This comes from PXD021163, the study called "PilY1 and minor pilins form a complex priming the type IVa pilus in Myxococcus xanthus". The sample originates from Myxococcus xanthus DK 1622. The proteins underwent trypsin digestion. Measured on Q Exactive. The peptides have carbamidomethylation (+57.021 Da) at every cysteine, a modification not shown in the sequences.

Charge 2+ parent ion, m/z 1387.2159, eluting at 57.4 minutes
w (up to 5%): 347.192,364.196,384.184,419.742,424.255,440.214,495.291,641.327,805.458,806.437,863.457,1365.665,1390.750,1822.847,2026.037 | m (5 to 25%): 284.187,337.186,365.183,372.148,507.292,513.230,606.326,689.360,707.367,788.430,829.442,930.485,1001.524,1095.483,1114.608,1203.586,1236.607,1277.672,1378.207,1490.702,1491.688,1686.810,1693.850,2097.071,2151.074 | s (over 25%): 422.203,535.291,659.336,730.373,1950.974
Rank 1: QPGVGLATVGAETSDLYLATVAPGSAAEK, very likely
Mods: none; Elemental formula: C121H197N31O43; Error: -0.3 ppm; Matched intensity: 76%; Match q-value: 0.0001; Protein match: Peptidase, M50A (S2P protease) subfamily (MXAN_2557, Q1D997); Species: Myxococcus xanthus; Order taken from the database: Q1-A7, T8-V9, G10-E12, T13-D15, P23-A26, A27-K29
Ion assignments:
* 347.192 = y3
* 364.196 = b4-18
* 365.183 = b4-17
* 384.184 = internal PGSAA
* 422.203 = b5-17
* 424.255 = internal PGVGL
* 495.291 = internal PGVGLA
* 513.230 = internal PGSAAE
* 535.291 = b6-17
* 606.326 = b7-17
* 641.327 = y7-18
* 659.336 = y7
* 707.367 = b8-17
* 730.373 = y8
* 805.458 = b9-18
* 806.437 = b9-17
* 829.442 = y9
* 863.457 = b10-17
* 930.485 = y10
* 1001.524 = y11
* 1114.608 = y12
* 1277.672 = y13
* 1365.665 = b15-18
* 1378.207 = precursor-18^2
* 1390.750 = y14
* 1693.850 = y17
* 1950.974 = y20
* 2026.037 = b21-18
* 2097.071 = b22-18
* 2151.074 = y22